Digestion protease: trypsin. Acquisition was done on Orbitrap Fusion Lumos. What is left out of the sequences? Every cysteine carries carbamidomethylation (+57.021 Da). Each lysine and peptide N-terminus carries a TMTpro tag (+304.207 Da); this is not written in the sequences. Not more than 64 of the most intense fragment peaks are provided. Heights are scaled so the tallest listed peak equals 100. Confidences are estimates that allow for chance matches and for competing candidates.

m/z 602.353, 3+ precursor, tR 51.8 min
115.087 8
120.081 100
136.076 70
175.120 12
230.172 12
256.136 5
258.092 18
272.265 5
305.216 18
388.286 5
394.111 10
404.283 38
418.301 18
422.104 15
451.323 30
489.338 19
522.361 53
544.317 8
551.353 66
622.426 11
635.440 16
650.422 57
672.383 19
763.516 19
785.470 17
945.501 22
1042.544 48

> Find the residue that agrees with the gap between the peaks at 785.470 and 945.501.
That is a gap of 160.031, so it matches cysteine (C) with carbamidomethylation (residue mass 160.031).

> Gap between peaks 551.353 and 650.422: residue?
Subtraction gives 99.069, which matches the residue mass of valine (V) (99.068).

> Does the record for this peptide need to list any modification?
No, nothing to report.

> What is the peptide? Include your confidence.
1. VFVLPCIQQIQR (confidence 0.99)

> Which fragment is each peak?
120.08 = immonium F, 175.12 = y1, 258.09 = internal PC, 305.22 = cleaved tag, 404.28 = b1, 544.32 = y4, 551.35 = b2, 622.43 = a3, 650.42 = b3, 672.38 = y5, 763.52 = b4, 785.47 = y6, 945.50 = y7, 1042.54 = y8

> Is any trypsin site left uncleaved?
No site was missed.

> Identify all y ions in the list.
y1, y4, y5, y6, y7 and y8.